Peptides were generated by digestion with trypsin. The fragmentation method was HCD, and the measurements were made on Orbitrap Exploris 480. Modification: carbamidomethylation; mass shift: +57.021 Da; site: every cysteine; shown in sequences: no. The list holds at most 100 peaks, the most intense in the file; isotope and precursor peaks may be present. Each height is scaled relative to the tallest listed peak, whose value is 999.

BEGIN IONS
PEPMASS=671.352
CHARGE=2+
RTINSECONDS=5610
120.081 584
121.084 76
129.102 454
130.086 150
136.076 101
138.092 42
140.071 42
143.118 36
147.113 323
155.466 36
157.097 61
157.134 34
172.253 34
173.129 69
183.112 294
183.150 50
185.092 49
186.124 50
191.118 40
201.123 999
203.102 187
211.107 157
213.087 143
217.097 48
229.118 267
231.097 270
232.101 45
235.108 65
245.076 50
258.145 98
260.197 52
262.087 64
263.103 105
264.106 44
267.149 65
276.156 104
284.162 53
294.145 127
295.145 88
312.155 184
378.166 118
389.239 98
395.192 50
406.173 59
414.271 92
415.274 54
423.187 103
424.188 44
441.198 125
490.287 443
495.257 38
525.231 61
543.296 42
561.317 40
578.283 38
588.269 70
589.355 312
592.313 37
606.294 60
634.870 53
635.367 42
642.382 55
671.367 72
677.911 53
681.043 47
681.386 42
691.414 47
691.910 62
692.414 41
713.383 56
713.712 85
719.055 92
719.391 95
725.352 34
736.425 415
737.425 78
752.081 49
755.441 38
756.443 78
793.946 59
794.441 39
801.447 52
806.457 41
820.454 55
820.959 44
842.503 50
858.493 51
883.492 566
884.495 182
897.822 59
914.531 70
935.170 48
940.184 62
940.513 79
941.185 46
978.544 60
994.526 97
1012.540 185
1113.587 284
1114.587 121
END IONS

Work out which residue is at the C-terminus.
Residue: lysine (K).

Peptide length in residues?
11 residues long.

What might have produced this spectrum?
- EVTEFFVTLEK: 99%

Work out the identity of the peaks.
* 120.081 = F immonium
* 121.084 = F immonium+i
* 129.102 = y1-H2O
* 130.086 = y1-NH3
* 147.113 = y1
* 201.123 = a2
* 203.102 = int TE-CO
* 211.107 = b2-H2O
* 213.087 = int TE-H2O
* 229.118 = b2
* 231.097 = int TE
* 232.101 = int TE+i
* 258.145 = y2-H2O
* 267.149 = int FF-CO
* 276.156 = y2
* 295.145 = int FF
* 312.155 = b3-H2O
* 378.166 = int TEF
* 389.239 = y3
* 424.188 = int EFF
* 441.198 = b4-H2O
* 490.287 = y4
* 495.257 = int FFVT
* 525.231 = int TEFF
* 588.269 = b5-H2O
* 589.355 = y5
* 719.391 = y6-NH3
* 736.425 = y6
* 737.425 = y6+i
* 883.492 = y7
* 884.495 = y7+i
* 994.526 = y8-H2O
* 1012.540 = y8
* 1113.587 = y9
* 1114.587 = y9+i